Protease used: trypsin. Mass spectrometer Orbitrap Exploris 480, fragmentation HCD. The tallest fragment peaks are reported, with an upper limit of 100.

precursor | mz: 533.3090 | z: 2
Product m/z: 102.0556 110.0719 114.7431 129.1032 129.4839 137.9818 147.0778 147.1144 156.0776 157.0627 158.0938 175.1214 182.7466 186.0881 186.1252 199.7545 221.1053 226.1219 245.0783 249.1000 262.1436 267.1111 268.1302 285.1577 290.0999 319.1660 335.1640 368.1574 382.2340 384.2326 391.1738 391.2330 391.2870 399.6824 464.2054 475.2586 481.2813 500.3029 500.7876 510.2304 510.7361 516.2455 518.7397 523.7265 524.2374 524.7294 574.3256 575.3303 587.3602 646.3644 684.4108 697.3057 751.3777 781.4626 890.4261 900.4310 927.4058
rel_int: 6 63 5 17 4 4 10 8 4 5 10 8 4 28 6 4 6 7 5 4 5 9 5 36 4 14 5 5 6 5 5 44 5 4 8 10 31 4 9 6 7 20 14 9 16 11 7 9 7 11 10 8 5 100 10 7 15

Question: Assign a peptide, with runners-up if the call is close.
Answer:
  NAVPPSAKPGK | confident

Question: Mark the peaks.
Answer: y(1) +K 147.11; y(6) 587.36; y(7) +P 684.41; y(8) +P 781.46; y(8)^2+ 391.23; b(2) +NA 186.09; b(3) +V 285.16; y(1)-H2O 129.10; y(2)-H2O 186.13; y(8)-H2O^2+ 382.23; b(3)-NH3 268.13; a(2) 158.09; internal PPSAK 481.28

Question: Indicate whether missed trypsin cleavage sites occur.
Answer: None present.

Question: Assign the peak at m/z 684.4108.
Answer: The peak at m/z 684.4108 comes from y(7), that is, the last 7 residues (PSAKPGK), charge 1+.